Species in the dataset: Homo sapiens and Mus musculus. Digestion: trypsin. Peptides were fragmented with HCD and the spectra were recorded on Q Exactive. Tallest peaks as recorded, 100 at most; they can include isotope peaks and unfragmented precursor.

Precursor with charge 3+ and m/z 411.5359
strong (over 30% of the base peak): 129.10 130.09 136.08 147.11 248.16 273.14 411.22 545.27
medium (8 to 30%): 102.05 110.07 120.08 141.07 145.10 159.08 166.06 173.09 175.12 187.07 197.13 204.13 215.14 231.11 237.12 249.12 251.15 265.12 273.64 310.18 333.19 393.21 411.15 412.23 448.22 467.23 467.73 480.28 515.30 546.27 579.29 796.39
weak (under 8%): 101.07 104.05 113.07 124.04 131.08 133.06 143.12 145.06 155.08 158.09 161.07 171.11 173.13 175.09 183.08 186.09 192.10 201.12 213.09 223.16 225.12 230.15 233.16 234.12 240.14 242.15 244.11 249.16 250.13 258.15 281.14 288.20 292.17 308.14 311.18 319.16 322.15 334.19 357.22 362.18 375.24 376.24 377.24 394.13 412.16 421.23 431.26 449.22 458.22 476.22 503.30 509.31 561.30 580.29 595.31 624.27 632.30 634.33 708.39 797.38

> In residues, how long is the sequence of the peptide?
It has 12 residues.

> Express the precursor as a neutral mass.
(m/z − 1.00728) × 3 = 1231.586 Da.

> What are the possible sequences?
GEIHGGSN[Deamidated]GIYK
Confidence in the match: confident, 99%

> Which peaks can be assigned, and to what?
102.05 (immonium E); 110.07 (immonium H); 129.10 (y1-H2O); 130.09 (y1-NH3); 136.08 (immonium Y); 147.11 (y1); 159.08 (a2); 187.07 (b2); 292.17 (y2-H2O); 310.18 (y2); 311.18 (y2 M+1); 458.22 (y9-H2O++); 467.23 (y9++); 467.73 (y9++ M+1); 476.22 (b5-H2O); 480.28 (y4); 579.29 (y11-H2O++); 595.31 (y5); 796.39 (y8); 797.38 (y8 M+1)

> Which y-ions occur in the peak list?
y1, y2, y4, y5, y8 and y9.

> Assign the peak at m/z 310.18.
It is y2 at m/z 310.18: the last 2 residues (YK), charge 1+.

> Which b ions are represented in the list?
b2.